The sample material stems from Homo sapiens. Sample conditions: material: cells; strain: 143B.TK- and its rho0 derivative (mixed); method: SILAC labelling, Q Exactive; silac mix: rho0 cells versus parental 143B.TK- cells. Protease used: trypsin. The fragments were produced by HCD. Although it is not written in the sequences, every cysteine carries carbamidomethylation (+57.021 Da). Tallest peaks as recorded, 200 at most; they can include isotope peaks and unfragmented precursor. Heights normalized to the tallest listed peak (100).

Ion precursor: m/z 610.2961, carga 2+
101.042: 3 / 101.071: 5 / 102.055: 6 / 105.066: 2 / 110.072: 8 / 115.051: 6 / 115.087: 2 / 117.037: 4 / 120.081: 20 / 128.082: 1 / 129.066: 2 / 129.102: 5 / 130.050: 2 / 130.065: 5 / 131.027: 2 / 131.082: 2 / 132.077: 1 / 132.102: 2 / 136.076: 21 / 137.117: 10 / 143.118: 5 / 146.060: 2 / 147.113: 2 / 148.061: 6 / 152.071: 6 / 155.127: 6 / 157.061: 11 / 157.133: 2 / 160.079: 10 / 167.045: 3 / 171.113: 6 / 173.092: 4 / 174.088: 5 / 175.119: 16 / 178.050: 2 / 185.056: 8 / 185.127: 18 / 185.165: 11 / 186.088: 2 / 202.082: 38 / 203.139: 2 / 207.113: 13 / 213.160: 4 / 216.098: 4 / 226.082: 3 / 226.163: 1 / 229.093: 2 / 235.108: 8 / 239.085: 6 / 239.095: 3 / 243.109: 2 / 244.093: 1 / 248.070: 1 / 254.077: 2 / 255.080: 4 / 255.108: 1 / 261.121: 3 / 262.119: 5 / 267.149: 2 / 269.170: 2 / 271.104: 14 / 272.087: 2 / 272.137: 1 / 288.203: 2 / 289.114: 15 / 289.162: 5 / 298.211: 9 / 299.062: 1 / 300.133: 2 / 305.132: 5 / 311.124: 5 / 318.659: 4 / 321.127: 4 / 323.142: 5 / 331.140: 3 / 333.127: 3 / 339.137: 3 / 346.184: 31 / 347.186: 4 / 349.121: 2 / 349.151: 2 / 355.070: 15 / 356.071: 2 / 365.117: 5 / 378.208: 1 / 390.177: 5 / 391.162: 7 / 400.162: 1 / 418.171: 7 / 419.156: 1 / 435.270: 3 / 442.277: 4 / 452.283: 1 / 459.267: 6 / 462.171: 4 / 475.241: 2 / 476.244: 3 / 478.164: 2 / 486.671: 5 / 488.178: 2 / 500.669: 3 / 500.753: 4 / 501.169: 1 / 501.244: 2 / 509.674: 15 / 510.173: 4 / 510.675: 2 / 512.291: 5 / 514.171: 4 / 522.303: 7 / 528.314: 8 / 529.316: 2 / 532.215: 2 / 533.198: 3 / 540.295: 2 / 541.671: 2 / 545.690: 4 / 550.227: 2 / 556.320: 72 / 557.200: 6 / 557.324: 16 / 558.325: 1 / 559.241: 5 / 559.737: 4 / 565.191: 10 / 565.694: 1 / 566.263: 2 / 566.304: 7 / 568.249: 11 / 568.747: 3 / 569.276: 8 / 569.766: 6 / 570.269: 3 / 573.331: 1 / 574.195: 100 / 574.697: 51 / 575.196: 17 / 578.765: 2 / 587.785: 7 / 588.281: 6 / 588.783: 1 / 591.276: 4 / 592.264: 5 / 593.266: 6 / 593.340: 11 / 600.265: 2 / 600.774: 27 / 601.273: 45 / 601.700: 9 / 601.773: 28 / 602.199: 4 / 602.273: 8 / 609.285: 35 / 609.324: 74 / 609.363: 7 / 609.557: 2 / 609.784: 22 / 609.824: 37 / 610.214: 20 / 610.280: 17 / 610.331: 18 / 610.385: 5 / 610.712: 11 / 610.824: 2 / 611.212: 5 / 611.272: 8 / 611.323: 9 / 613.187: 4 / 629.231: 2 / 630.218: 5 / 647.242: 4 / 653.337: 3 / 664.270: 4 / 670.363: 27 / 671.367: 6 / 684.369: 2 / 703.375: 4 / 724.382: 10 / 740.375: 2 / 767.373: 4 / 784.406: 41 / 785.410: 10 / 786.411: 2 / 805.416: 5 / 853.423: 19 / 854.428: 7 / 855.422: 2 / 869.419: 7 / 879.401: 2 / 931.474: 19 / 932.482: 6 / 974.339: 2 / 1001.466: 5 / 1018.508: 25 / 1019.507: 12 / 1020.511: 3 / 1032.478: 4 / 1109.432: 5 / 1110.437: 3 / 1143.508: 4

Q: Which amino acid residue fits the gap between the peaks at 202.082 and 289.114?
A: Between the peaks lies a gap of 87.032, matching serine (S), for which the residue mass is 87.032.

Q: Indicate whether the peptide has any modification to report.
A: No.

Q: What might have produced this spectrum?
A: SNSFNNPLGNR
How sure: 0.99

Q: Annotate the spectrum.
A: 120.081 (Imm-F), 174.088 (a2+), 175.119 (y1+), 185.056 (b2-NH3+), 202.082 (b2+), 261.121 (a3+), 271.104 (b3-H2O+), 272.087 (b3-NH3+), 272.137 (y2-NH3+), 289.114 (b3+), 289.162 (y2+), 331.140 (int. NSF-H2O), 346.184 (y3+), 347.186 (y3+ 13C), 349.151 (int. NSF), 418.171 (b4-H2O+), 419.156 (b4-NH3+), 459.267 (y4+), 500.753 (y9-H2O++), 501.244 (y9-NH3++), 532.215 (b5-H2O+), 533.198 (b5-NH3+), 550.227 (b5+), 556.320 (y5+), 557.324 (y5+ 13C), 558.325 (y5+ 13C2), 647.242 (b6-NH3+), 653.337 (y6-NH3+), 664.270 (b6+), 670.363 (y6+), 671.367 (y6+ 13C), 767.373 (y7-NH3+), 784.406 (y7+), 785.410 (y7+ 13C), 786.411 (y7+ 13C2), 931.474 (y8+), 932.482 (y8+ 13C), 1018.508 (y9+), 1019.507 (y9+ 13C), 1020.511 (y9+ 13C2)